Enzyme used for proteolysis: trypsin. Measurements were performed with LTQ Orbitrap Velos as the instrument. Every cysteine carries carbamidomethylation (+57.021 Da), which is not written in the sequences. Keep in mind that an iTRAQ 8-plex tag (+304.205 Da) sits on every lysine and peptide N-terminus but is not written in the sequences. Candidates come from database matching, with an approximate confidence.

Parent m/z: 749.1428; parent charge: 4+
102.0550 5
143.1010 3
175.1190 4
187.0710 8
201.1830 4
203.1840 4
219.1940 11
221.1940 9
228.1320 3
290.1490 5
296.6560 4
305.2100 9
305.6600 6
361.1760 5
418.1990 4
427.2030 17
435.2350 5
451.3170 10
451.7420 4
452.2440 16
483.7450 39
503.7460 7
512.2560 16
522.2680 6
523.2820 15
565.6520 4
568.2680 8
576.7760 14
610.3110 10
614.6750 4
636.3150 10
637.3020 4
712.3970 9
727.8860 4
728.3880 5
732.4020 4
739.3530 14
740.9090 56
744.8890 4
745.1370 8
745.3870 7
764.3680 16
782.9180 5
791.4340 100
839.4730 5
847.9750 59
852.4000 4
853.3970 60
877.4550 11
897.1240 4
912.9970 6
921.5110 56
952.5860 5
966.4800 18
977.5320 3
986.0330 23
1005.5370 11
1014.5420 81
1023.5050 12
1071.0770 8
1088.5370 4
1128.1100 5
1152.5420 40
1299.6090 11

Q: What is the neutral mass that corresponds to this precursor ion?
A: With 1.00728 as the proton mass, (m/z − 1.00728) × 4 = 2992.542 Da.

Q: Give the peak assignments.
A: y(1) +R 175.1190, y(3) +PY 435.2350, y(4) +S 522.2680, y(5) +N 636.3150, y(6) +Q 764.3680, y(7) +I 877.4550, y(9)^2 +NK 712.3970, y(10)^2 +G 740.9090, y(11)^2 +T 791.4340, y(12)^2 +L 847.9750, y(12)^3 565.6520, y(13)^2 +F 921.5110, y(13)^3 614.6750, y(14)^2 +E 986.0330, y(15)^2 +G 1014.5420, y(16)^2 +L 1071.0770, y(17)^2 +N 1128.1100, b(1) +M[+15.9949] 452.2440, b(2) +A 523.2820, b(3) +S 610.3110, b(4) +E 739.3530, b(5) +N 853.3970, b(6) +L 966.4800, b(7) +G 1023.5050, b(8) +E 1152.5420, b(9) +F 1299.6090, y(10)-NH3^2 732.4020, y(11)-NH3^2 782.9180, y(12)-NH3^2 839.4730, y(13)-NH3^2 912.9970, y(14)-NH3^2 977.5320, y(15)-H2O^2 1005.5370, precursor-NH3^4 744.8890, int GE 187.0710, int NL 228.1320, E immonium 102.0550, cleaved tag 305.2100, precursor-NH3^4 iso1 745.1370, precursor-NH3^4 iso2 745.3870

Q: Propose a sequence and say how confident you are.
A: M[+15.9949]ASENLGEFLTGNKIQNSPYR 99%

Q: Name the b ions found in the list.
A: b1, b2, b3, b4, b5, b6, b7, b8 and b9.

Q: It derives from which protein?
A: Transmembrane 9 superfamily member (PHATR_25752, B5Y536), residues 69 to 89.